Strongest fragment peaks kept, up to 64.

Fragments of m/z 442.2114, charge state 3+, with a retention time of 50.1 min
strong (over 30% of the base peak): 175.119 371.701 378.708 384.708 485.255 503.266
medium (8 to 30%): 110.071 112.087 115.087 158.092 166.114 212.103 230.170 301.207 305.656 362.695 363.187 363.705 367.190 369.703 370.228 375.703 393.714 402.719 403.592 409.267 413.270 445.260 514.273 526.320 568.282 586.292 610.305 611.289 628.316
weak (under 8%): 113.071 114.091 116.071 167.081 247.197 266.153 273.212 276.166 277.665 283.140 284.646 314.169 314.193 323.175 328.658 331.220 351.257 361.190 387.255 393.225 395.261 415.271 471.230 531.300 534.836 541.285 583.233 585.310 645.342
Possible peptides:
#1 [+229.1629]-AS[+79.9663]DPNAERR [0.99]
Modified residues: a TMT 6/10/11-plex tag on the N-terminus and phosphorylation on S2
Calculated monoisotopic mass: 1323.6135 Da
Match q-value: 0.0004
Source protein: Uncharacterized protein (CHLRE_12g484900v5, A0A2K3D1R4)
Location: 305-313
Organism: Chlamydomonas reinhardtii
Residues whose order the peaks leave open: S2-D3, A6-E7
Fragment annotation: [(112.087, "immonium R-NH3"), (158.092, "y(1)-NH3"), (166.114, "y(2)++"), (175.119, "y(1)"), (212.103, "PN internal"), (230.170, "intact tag"), (266.153, "y(4)++"), (273.212, "a(1)"), (283.140, "PNA internal"), (301.207, "b(1)"), (314.169, "y(5)-H2O++"), (314.193, "y(2)-NH3"), (323.175, "y(5)++"), (331.220, "y(2)"), (362.695, "y(6)-H2O++"), (363.187, "y(6)-NH3++"), (370.228, "b(2)-H3PO4"), (371.701, "y(6)++"), (471.230, "NAER internal"), (485.255, "b(3)-H3PO4"), (514.273, "y(4)-NH3"), (531.300, "y(4)"), (568.282, "PNAER internal"), (583.233, "b(3)"), (628.316, "y(5)-NH3"), (645.342, "y(5)")]

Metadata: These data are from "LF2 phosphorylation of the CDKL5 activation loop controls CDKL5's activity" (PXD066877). The sample was taken from Chlamydomonas reinhardtii. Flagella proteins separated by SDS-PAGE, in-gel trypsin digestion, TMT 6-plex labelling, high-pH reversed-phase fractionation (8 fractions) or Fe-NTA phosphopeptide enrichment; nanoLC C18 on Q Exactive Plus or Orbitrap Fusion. Sample conditions: method: TMT 6-plex, Q Exactive Plus. Protease used: trypsin. Frag. method: HCD.